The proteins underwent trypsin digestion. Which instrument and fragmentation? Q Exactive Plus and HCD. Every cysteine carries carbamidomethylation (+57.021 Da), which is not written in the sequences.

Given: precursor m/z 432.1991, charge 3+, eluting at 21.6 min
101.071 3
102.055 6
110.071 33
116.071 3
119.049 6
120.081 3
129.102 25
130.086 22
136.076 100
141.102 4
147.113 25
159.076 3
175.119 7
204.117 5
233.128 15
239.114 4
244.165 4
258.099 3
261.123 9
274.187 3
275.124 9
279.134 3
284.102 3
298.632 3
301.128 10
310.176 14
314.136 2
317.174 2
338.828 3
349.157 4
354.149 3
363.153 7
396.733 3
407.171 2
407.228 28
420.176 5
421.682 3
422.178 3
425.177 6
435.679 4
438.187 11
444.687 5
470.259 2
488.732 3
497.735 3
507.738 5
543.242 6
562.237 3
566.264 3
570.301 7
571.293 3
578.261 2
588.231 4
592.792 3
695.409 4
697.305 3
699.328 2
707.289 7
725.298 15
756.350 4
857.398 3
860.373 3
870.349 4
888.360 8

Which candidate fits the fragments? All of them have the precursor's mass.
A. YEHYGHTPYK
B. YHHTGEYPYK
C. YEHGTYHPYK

B, which is YHHTGEYPYK. Count the b and y ions that match: 7 for A, 16 for B and 8 for C.

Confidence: confident, 99%
Assignments: 147.11 -> y1, 310.18 -> y2, 407.23 -> y3, 204.12 -> y3^2, 699.33 -> y5, 756.35 -> y6, 857.40 -> y7, 497.74 -> y8^2, 566.26 -> y9^2, 301.13 -> b2, 438.19 -> b3, 298.63 -> b5^2, 725.30 -> b6, 363.15 -> b6^2, 888.36 -> b7, 444.69 -> b7^2, 129.10 -> y1-18, 130.09 -> y1-17, 488.73 -> y8-18^2, 420.18 -> b3-18, 707.29 -> b6-18, 354.15 -> b6-18^2, 870.35 -> b7-18, 435.68 -> b7-18^2, 697.31 -> a6, 159.08 -> internal TG, 233.13 -> internal YP-28, 239.11 -> internal HT, 261.12 -> internal YP, 275.12 -> internal HH, 425.18 -> internal HTGE, 102.06 -> imm. E, 110.07 -> imm. H, 136.08 -> imm. Y